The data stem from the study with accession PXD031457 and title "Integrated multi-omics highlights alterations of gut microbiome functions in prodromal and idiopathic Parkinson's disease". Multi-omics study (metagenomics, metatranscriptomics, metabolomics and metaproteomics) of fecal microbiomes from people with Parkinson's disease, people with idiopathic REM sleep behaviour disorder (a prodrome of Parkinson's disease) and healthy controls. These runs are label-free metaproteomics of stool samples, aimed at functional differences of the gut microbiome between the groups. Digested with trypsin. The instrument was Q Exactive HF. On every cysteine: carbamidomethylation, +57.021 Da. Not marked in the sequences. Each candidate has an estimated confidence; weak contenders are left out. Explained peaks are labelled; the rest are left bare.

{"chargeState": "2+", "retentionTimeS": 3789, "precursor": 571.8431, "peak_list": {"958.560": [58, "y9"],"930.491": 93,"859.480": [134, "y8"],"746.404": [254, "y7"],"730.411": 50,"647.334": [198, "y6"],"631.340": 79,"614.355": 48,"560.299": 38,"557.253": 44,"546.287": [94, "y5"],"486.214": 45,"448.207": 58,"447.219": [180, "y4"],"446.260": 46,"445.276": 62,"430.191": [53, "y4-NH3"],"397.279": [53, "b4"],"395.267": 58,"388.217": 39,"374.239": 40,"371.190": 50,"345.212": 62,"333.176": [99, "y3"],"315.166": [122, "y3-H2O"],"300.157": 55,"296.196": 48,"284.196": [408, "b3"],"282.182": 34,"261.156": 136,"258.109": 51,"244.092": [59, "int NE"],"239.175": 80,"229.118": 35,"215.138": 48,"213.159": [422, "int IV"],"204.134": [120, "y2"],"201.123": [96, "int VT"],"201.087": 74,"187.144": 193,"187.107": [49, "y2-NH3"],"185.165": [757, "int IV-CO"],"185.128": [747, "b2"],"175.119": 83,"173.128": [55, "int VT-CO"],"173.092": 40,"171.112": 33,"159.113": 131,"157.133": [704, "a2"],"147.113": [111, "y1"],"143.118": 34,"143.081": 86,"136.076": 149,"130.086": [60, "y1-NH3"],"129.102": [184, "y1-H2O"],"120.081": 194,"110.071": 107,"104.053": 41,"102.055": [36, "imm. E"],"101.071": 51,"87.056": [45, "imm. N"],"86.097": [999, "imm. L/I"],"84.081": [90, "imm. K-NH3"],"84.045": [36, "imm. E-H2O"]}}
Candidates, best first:
- AIVIVTVNEGK [0.99]
PTMs: none | Chemical formula: C51H91N13O16 | Precursor mass error: +0.9 ppm | Bonds covered: 9 of 10 | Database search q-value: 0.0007